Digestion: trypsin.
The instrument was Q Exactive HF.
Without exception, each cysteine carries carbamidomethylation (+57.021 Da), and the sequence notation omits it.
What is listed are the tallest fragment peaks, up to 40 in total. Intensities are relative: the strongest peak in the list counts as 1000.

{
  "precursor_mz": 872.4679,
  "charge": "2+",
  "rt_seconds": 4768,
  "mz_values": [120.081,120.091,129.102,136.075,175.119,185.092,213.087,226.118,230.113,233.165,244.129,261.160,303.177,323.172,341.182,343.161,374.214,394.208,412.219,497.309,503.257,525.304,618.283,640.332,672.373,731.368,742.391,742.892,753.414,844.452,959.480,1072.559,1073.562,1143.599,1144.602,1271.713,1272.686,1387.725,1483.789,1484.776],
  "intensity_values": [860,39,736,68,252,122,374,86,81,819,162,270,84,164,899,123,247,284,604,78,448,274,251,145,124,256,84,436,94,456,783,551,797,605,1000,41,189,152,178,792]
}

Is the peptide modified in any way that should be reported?
None.

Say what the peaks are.
175.12 (y1) | 303.18 (y3) | 374.21 (y4) | 503.26 (y5) | 618.28 (y6) | 731.37 (y7) | 844.45 (y8) | 959.48 (y9) | 1072.56 (y10) | 1143.60 (y11) | 742.39 (y14^2+) | 261.16 (b2) | 672.37 (b6) | 233.17 (a2) | 185.09 (int PD-CO) | 213.09 (int PD) | 244.13 (int DK) | 341.18 (int PDK) | 412.22 (int PDKA) | 525.30 (int PDKAI) | 640.33 (int PDKAID) | 120.08 (F immonium)

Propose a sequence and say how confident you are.
FLPDKAIDLIDEAGAR (0.99)

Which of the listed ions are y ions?
y1, y3, y4, y5, y6, y7, y8, y9, y10, y11 and y14.

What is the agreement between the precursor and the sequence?
That is an error of +0.5 ppm, since the calculated m/z is 872.4674.